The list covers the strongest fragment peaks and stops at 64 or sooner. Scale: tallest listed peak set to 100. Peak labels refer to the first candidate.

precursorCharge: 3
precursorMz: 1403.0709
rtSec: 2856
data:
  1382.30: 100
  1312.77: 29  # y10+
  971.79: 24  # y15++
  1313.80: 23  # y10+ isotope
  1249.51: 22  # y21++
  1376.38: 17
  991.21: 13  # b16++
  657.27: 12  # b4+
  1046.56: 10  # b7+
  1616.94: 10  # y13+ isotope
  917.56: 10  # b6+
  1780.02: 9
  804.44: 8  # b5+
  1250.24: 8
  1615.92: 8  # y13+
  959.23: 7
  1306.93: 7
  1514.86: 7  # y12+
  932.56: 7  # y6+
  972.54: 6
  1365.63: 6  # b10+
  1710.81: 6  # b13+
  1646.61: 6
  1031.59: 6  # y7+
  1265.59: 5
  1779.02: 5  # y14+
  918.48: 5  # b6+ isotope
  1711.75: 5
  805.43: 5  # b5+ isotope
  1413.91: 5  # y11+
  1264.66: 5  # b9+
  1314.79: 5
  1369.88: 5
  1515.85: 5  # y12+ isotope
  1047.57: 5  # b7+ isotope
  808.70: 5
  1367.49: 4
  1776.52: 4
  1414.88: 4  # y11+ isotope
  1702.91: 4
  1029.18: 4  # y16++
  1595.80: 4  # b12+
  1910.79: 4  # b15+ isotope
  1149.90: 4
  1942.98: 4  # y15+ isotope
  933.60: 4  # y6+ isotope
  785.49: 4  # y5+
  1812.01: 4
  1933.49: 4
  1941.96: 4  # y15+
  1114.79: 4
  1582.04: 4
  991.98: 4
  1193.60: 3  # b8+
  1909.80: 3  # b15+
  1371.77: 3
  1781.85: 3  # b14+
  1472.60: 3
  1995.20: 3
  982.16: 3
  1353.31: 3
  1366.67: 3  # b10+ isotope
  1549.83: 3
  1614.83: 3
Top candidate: (+229.16)-INEAFIEM(+15.99)ATTEDAQAAVDYYTTTPALVFGK(+229.16)PVR
ID confidence: almost certain, 99%
Molecular formula: C184[13C]8H298N42[15N]2O59S | Calculated monoisotopic mass: 4206.1601 Da | Precursor mass error: +7.3 ppm | Share of listed intensity explained: 54% | Bonds covered: 22 of 33 | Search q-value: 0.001

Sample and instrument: The sample was sourced from Homo sapiens. The study examines which biological processes MYDGF regulates in lung cells, following its identification as a candidate regulator in EGFR wild-type lung adenocarcinoma. Cells from a normal lung fibroblast line, an EGFR wild-type and an EGFR-mutant adenocarcinoma line were treated with control or MYDGF siRNA and compared by TMT 6-plex proteomics. All six runs are strong cation exchange fractions of one pooled TMT mix. Enzyme used for proteolysis: trypsin. The instrument was Orbitrap Fusion Lumos, and the fragmentation method was CID. Fragment m/z values are accurate only to about 0.5.